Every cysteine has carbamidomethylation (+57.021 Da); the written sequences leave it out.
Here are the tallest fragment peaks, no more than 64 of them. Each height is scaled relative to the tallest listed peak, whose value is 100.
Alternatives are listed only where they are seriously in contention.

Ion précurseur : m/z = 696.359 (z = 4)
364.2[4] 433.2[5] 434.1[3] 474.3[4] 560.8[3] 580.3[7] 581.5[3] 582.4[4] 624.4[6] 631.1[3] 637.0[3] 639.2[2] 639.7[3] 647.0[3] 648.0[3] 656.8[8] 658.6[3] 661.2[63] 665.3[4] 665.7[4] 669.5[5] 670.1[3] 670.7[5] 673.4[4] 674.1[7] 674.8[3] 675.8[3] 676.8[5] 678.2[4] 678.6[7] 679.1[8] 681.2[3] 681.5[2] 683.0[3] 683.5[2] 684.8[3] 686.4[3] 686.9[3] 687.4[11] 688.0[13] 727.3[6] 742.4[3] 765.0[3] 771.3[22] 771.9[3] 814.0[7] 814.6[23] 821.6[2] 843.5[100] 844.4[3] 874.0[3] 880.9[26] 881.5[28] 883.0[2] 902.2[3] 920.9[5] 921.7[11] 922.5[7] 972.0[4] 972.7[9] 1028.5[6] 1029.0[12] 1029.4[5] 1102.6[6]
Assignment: AAISESNDSPFKNAKPVEGIFFGTQK (firm, 99%)
Molecular formula: C125H192N32O40 | Theoretical neutral mass: 2781.3974 Da | Explained intensity: 35% | Backbone bonds with an ion: 6 of 25 | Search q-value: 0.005 | Residues whose order the peaks leave open: S4-N7, D8-I20, G23-K26
Labelled peaks:
| m/z | ion |
|---|---|
| 433.2 | y4 |
| 580.3 | y5 |
| 727.3 | y6 |
| 843.5 | y23³⁺ |
| 880.9 | y24³⁺ |
| 673.4 | b7 |
| 1029.0 | b20²⁺ |
| 771.3 | b8-NH3 or y21³⁺ |
| 581.5 | y5 isotope |

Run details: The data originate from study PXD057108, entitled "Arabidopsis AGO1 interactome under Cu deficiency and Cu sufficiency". Sample source (organism): Arabidopsis thaliana. The sample: strain: Col-0; material: seedlings; time: 12 days growth; extract: Strep-Tactin affinity purification of TST-AGO1 complexes. Enzyme used for proteolysis: trypsin. Setup: Orbitrap Fusion, CID. Low-resolution MS/MS; allow 0.5 m/z on fragment masses.